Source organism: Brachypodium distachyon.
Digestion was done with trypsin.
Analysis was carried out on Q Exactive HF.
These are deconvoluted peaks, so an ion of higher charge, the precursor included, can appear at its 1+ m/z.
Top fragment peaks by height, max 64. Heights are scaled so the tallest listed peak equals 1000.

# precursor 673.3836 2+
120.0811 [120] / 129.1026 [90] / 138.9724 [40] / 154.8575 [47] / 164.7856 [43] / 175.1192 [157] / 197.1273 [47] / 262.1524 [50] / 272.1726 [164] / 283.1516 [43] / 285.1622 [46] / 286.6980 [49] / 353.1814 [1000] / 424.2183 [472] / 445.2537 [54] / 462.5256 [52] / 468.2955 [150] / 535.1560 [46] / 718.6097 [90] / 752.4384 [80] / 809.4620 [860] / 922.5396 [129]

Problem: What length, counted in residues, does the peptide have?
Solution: The peptide is 13 residues long.

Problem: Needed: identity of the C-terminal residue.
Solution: R, that is, arginine.

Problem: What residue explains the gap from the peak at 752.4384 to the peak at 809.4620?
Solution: The gap comes to 57.0236. The residue that fits is glycine (G), residue mass 57.0215.

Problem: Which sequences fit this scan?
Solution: (-17.03)-QLQAIGGNLPVPR, 99%

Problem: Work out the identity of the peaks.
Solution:
  353.1814 b3
  809.4620 y8
  424.2183 b4
  272.1726 y2
  175.1192 y1
  468.2955 y4
  922.5396 y9
  752.4384 y7
  197.1273 a2

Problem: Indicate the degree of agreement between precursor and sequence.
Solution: Calc. m/z 673.3830, error +0.9 ppm.